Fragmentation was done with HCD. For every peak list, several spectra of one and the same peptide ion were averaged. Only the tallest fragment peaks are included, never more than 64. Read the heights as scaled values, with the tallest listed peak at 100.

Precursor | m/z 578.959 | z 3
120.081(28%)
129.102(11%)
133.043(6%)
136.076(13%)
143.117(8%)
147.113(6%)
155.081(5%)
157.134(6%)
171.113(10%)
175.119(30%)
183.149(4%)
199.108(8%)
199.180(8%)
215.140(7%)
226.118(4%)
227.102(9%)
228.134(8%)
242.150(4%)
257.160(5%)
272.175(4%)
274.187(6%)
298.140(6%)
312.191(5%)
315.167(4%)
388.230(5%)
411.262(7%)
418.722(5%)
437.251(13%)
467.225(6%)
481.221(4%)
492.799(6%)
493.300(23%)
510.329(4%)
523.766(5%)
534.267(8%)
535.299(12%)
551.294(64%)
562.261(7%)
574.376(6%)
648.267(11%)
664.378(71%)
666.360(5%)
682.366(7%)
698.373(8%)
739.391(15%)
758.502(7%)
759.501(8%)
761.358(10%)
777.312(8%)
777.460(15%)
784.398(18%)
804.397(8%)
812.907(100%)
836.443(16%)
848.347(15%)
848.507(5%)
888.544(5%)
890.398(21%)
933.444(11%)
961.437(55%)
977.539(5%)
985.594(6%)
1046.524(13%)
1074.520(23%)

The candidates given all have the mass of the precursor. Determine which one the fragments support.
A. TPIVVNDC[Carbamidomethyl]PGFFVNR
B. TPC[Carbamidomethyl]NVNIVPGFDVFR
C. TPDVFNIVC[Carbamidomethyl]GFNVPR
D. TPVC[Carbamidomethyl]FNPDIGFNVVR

TPIVVNDC[Carbamidomethyl]PGFFVNR, labeled A. A count of matched b and y ions gives 11 for A, 2 for B, 4 for C and 3 for D.

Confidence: very strong, 98%
Annotation:
immonium F: 120.081
immonium C(cam): 133.043
a2+: 171.113
y1+: 175.119
b2+: 199.108
b3+: 312.191
y3+: 388.230
b4+: 411.262
y7++: 418.722
b5+: 510.329
y4+: 535.299
y5+: 682.366
b7+: 739.391
y7+: 836.443